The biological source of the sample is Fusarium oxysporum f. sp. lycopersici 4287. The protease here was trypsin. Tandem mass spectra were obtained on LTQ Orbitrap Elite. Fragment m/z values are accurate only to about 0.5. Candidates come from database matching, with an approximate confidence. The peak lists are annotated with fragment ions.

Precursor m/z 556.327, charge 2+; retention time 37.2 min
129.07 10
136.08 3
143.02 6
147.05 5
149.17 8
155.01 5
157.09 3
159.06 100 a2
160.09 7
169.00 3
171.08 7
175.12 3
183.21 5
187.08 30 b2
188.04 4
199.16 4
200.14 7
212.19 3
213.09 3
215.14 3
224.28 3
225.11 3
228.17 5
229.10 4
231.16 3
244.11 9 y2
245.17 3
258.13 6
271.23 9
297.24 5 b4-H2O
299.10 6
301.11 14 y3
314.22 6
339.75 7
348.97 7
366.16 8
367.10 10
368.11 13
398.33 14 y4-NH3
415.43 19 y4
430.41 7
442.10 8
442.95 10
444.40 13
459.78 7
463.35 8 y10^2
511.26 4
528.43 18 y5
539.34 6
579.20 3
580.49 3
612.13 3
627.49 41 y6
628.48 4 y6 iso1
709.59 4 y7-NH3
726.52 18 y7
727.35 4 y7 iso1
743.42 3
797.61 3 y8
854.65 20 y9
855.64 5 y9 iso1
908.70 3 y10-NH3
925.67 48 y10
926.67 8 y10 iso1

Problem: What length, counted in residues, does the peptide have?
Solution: It has 12 residues.

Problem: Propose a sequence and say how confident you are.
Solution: SVAGAVVINGPK
Estimated confidence: firm, 99%